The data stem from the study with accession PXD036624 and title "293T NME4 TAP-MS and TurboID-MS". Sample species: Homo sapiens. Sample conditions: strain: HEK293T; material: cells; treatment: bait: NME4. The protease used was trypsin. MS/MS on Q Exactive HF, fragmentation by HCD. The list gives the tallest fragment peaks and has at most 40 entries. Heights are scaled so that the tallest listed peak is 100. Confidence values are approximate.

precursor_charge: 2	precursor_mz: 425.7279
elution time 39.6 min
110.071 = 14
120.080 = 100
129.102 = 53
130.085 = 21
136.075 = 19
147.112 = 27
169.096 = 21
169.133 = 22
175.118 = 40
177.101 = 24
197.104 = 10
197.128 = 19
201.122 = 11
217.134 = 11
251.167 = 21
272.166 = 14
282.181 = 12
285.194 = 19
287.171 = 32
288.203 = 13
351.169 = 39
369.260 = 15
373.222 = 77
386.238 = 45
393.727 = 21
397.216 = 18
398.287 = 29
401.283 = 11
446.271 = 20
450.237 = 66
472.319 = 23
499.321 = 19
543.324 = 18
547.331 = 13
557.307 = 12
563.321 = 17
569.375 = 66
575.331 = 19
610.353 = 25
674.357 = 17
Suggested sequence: GFT[Dehydrated]LVGM[Oxidation]K
Posterior probability: 85%
Alternatives: none in contention
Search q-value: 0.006
Protein match: Nucleoside diphosphate kinase, mitochondrial (NME4, O00746)
Species: Homo sapiens
Neutral mass: 849.441 Da
Order not fixed by the main ion series: F2-T3
Assignments: F immonium 120.080, y1-H2O 129.102, y1-NH3 130.085, y1 147.112, a2 177.101, y3-CH4SO 287.171, y3 351.169, y4-CH4SO 386.238, precursor-CH4SO^2+ 393.727, y7^2+ 397.216, y4 450.237, y5-CH4SO 499.321, b6 557.307, y5 563.321